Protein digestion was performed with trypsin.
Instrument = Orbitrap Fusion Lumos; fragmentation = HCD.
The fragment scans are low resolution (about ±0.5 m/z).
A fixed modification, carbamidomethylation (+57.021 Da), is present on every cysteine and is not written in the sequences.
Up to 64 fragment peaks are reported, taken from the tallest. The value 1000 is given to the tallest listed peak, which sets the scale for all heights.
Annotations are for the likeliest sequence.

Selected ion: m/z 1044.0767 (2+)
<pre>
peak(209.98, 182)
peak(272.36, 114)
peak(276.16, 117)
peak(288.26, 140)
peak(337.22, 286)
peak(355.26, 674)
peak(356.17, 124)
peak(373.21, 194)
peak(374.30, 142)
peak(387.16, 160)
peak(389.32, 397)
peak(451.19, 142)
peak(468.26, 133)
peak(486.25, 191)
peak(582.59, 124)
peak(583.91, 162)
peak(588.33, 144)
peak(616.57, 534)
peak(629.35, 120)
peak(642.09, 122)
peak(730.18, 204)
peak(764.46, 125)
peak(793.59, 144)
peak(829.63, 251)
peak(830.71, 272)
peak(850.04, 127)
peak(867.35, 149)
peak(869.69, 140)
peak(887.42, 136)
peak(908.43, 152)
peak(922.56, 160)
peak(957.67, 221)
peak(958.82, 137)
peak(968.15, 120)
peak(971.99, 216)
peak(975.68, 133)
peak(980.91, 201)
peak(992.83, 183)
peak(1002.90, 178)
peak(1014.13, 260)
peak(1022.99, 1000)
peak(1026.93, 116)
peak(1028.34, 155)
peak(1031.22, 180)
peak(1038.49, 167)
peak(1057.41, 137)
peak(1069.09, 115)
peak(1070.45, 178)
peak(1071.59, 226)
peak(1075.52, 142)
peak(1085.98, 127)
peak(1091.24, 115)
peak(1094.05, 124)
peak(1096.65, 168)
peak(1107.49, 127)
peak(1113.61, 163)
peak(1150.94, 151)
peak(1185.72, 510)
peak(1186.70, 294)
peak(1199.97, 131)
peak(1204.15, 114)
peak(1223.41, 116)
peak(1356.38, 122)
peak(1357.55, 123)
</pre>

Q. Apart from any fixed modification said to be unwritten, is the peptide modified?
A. Modified: yes (carbamylation on K9).

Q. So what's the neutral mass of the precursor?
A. A neutral mass of 2086.139 Da follows from (m/z − 1.00728) × 2.

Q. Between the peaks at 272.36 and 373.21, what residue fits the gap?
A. The spacing comes out at 100.85. That corresponds to threonine (T), residue mass 101.05.

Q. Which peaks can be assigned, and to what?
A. [(272.36, "b3"), (288.26, "y2"), (355.26, "b4-H2O"), (356.17, "b4-H2O M+1"), (373.21, "b4"), (389.32, "y3"), (468.26, "b5-H2O"), (486.25, "b5"), (616.57, "y5"), (829.63, "y7"), (957.67, "y8"), (958.82, "y8 M+1"), (1113.61, "b11-NH3"), (1185.72, "y10"), (1186.70, "y10 M+1")]

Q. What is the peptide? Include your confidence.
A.
1. AVTTITGSK(carb)DLQNVNITLR - 90%

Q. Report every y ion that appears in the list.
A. y2, y3, y5, y7, y8 and y10.